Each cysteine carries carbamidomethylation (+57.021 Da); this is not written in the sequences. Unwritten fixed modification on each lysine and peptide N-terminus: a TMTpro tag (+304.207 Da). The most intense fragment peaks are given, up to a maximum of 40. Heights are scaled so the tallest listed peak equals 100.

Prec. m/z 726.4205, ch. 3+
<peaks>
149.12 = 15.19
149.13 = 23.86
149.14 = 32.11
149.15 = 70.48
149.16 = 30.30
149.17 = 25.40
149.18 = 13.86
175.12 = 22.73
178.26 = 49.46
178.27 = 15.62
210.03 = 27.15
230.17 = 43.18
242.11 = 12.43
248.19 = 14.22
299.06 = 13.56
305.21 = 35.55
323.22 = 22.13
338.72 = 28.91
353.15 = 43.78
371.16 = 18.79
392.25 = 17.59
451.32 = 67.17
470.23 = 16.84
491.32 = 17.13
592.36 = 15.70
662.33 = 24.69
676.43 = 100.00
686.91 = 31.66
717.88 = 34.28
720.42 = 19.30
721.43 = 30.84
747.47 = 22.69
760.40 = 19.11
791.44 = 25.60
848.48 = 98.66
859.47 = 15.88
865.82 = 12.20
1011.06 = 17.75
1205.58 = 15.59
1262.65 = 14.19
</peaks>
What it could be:
  SVTQQPGSEVIAPQK: very high
Precursor error: +2.2 ppm | Intensity explained: 40% | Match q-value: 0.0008 | Protein: Valine--tRNA ligase (Vars1, Q9Z1Q9) | Protein positions: 215-229 | Organism: Mus musculus | Observed mass: 2176.240 Da | Residues whose order the peaks leave open: P6-I11, P13-Q14
Peak assignments: 451.32 y1, 676.43 y3, 338.72 y3++, 747.47 y4, 392.25 b1, 491.32 b2, 592.36 b3, 720.42 b4, 848.48 b5, 242.11 int PGS, 371.16 int PGSE, 470.23 int PGSEV, 305.21 tag ion

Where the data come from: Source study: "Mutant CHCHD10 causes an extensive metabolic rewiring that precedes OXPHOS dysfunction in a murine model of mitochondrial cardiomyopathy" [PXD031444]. Sample from Mus musculus. Sample details: material: heart. The digesting enzyme was trypsin. Which instrument and fragmentation? Orbitrap Fusion Lumos and HCD.